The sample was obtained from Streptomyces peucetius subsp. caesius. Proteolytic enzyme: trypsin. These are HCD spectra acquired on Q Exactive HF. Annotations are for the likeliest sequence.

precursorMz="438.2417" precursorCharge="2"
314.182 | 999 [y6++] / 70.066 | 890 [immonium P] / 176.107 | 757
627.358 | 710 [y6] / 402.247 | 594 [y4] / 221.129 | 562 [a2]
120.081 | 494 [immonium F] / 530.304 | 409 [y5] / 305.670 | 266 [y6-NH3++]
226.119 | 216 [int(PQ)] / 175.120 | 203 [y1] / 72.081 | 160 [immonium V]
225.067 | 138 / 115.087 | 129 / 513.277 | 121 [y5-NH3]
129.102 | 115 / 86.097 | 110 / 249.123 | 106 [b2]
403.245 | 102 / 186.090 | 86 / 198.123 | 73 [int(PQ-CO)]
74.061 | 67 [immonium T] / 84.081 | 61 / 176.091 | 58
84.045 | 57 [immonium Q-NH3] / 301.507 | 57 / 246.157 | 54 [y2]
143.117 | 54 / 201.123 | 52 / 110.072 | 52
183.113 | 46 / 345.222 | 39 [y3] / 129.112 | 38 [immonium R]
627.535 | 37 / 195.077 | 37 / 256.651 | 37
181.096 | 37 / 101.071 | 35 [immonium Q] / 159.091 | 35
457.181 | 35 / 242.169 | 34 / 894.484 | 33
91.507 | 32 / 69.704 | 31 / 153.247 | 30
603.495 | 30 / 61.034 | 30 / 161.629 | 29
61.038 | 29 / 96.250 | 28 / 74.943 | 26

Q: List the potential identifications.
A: FTPQGVAR
Estimated confidence: high

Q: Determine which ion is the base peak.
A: The signal at m/z 314.182 corresponds to y6++, namely the last 6 residues (PQGVAR), charge 2+.

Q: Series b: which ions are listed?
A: b2.